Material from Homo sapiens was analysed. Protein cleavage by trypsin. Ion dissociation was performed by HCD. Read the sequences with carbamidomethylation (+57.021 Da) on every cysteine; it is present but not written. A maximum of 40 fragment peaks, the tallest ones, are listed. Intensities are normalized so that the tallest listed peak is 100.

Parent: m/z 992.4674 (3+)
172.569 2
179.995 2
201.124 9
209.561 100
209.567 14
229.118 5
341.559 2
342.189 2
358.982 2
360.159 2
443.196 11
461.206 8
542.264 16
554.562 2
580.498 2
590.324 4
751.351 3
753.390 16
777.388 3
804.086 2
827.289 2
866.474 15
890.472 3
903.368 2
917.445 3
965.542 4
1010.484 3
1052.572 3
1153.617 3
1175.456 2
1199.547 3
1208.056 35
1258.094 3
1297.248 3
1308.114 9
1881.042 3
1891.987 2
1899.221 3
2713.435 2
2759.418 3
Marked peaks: y5 (590.324), y6 (753.390), y7 (866.474), y8 (965.542), y9 (1052.572), y10 (1153.617), y21^2 (1208.056), y23^2 (1308.114), b2 (229.118), b3 (360.159), b4 (461.206), y21-NH3^2 (1199.547), b4-H2O (443.196), b5-H2O (542.264), a2 (201.124)
Match: DLMTVPESRDEEMSNSTSVIYSNLTR isolated at M+1
Confidence in the match: highly likely
Competing matches: none
Chemical formula: C122H200N34O48S2
Monoisotopic mass: 2973.3696 Da
Bonds covered: 10 of 25
Protein's organism: Homo sapiens
Order not fixed by the main ion series: D1-L2, P6-S16, S22-R26